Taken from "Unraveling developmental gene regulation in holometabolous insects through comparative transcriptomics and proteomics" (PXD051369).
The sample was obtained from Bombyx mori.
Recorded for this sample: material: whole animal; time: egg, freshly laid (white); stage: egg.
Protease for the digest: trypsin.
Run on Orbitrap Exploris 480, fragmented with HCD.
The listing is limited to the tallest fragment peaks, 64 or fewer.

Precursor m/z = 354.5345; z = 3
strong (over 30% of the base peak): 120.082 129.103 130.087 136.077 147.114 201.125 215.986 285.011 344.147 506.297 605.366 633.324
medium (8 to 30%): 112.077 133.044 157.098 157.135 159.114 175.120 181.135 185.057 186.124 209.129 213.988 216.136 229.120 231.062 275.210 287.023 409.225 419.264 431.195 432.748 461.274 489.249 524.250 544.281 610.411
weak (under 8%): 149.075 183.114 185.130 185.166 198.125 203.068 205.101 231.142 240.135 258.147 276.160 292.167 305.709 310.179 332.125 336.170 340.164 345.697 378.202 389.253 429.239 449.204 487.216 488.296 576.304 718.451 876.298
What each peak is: 147.11 y1 | 275.21 y2 | 419.26 y4 | 506.30 y5 | 605.37 y6 | 718.45 y7 | 229.12 b2 | 344.15 b3 | 129.10 y1-H2O | 130.09 y1-NH3 | 201.13 a2
Candidates, best first:
1) IDDIVSGSKK, confident
Chemical formula: C45H80N12O17
Share of listed intensity explained: 35%
Protein match: T-complex protein 1 subunit gamma (101744569, A0A8R1WM51)
Location: 514-523
Species: Bombyx mori
Stretches of unproven order: I1-D2, G7-S8